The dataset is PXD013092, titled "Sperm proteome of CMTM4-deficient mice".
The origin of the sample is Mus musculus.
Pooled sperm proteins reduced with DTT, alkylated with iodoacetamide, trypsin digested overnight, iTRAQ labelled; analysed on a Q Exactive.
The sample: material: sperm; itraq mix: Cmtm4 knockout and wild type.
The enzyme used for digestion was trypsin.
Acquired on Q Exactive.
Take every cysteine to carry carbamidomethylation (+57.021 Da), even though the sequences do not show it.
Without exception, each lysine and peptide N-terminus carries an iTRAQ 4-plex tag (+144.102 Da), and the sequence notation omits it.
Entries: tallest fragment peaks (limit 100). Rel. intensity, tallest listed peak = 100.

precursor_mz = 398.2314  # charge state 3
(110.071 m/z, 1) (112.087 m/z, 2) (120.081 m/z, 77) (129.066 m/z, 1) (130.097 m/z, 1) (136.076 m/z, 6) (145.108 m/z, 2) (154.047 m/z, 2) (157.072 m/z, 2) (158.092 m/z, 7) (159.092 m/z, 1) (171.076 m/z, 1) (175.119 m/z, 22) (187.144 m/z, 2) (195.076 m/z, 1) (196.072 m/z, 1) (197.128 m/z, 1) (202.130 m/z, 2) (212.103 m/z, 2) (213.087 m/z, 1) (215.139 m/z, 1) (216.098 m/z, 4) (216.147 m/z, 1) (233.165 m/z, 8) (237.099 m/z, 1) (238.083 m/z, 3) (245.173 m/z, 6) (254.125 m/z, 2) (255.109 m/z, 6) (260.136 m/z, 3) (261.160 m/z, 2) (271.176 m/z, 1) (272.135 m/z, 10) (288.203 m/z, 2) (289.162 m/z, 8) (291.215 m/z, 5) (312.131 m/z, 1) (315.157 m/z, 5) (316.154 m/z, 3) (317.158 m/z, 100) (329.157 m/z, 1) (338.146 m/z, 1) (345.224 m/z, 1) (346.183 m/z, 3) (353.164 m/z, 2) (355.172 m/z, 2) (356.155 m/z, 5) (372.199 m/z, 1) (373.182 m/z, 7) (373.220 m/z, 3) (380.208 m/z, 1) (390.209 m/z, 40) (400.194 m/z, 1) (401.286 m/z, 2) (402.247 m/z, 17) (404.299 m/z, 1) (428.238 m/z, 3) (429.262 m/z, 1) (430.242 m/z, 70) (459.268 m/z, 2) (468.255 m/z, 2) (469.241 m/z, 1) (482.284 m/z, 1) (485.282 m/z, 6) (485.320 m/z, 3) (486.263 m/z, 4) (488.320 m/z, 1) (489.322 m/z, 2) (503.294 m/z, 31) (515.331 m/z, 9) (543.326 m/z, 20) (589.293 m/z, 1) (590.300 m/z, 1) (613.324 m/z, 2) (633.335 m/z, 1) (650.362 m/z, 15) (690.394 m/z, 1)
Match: GDLLFLTNR [very high]
Modified residues: only the fixed ones; Theoretical neutral mass: 1191.6734 Da; Error: -0.8 ppm; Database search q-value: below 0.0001; Neutral mass: 1191.672 Da; Stretches of unproven order: none
Annotated peaks:
Imm-R-NH3 112.087
Imm-F 120.081
tag ion 145.108
y1-NH3+ 158.092
y1+ 175.119
internal LT-CO 187.144
internal LT-H2O 197.128
b1+ 202.130
internal LT 215.139
internal TN 216.098
internal LF-CO 233.165
internal LF 261.160
y2-NH3+ 272.135
y2+ 289.162
b2+ 317.158
y3-H2O+ 372.199
y3-NH3+ 373.182
y6-H2O++ 373.220
y3+ 390.209
a3+ 402.247
b3+ 430.242
y4-H2O+ 485.282
y4-NH3+ 486.263
y4+ 503.294
a4+ 515.331
b4+ 543.326
y5-NH3+ 633.335
y5+ 650.362
b5+ 690.394